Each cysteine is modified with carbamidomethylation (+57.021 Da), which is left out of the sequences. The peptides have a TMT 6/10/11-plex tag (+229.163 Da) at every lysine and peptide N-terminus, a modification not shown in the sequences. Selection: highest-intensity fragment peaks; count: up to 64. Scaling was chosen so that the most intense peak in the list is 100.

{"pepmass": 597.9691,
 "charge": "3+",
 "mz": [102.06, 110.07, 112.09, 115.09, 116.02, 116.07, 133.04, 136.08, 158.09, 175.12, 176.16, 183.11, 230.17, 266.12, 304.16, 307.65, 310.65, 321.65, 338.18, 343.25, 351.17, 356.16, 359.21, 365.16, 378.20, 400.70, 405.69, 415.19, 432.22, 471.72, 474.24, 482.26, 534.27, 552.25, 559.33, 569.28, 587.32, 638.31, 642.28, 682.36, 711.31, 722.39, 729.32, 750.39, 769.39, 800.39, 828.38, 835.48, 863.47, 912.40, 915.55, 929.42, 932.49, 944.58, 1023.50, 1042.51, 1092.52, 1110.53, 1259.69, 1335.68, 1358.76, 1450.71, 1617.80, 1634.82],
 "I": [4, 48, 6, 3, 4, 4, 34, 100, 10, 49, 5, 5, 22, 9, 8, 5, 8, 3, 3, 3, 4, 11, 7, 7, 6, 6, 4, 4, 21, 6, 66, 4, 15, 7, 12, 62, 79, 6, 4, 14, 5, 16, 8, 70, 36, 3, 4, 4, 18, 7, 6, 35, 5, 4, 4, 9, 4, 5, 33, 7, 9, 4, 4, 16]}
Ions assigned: 175.12 y1+ +R | 304.16 y2+ +E | 432.22 y3+ +Q | 569.28 y4+ +H | 682.36 y5+ +L | 769.39 y6+ +S | 929.42 y7+ +C | 1042.51 y8+ +L | 359.21 b1+ +E | 474.24 b2+ +D | 587.32 b3+ +L | 750.39 b4+ +Y | 863.47 b5+ +L | 1023.50 b6+ +C | 1110.53 b7+ +S | 158.09 y1-NH3+ | 415.19 y3-NH3+ | 552.25 y4-NH3+ | 912.40 y7-NH3+ | 1092.52 b7-H2O+ | 800.39 b11-H2O++ | 559.33 a3+ | 722.39 a4+ | 835.48 a5+ | 266.12 int. HQ | 338.18 int. SLH | 102.06 E immonium | 110.07 H immonium | 112.09 R-NH3 immonium | 133.04 C(cam) immonium | 136.08 Y immonium | 230.17 intact tag
Possible sequences:
* EDLYLCSLHQER (confidence 99%)
Chemical formula: C74[13C]4H123N20[15N]O25S | Calculated monoisotopic mass: 1790.8824 Da | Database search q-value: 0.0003 | Taxon: Nematostella vectensis | Neutral mass: 1790.885 Da

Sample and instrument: The sample derives from Nematostella vectensis. Sample conditions: material: decellularized mesoglea (extracellular matrix). Digested with trypsin. MS/MS acquired on Q Exactive.